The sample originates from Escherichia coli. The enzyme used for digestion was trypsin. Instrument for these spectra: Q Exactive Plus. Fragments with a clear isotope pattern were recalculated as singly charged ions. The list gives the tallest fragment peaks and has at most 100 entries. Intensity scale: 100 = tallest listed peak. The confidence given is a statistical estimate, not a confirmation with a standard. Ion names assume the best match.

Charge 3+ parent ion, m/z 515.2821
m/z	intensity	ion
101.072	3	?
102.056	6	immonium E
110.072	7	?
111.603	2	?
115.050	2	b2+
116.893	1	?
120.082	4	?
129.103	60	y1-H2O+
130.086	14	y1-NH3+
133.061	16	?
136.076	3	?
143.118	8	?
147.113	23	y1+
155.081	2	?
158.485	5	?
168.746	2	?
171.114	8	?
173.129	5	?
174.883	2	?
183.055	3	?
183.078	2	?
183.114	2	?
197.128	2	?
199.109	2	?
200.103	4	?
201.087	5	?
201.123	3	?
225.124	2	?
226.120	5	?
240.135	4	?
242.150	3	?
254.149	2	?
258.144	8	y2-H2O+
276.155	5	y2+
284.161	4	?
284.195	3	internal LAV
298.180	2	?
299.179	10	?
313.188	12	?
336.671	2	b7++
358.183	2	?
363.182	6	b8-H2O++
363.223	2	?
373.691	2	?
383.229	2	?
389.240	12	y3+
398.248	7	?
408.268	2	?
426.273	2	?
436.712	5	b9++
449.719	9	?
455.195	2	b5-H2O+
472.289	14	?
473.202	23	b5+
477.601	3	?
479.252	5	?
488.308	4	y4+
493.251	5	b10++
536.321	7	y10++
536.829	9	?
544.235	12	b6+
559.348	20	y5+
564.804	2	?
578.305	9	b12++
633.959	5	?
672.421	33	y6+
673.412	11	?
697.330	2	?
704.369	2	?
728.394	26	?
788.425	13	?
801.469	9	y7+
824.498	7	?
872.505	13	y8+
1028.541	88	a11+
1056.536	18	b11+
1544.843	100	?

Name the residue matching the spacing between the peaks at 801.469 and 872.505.
That is a gap of 71.036, so it matches alanine (A) (residue mass 71.037).

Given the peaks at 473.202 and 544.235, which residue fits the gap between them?
Difference 71.033, in line with alanine (A) (residue mass 71.037).

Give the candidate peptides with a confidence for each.
  GGDKDAKAELAVLEK (confidence 0.99)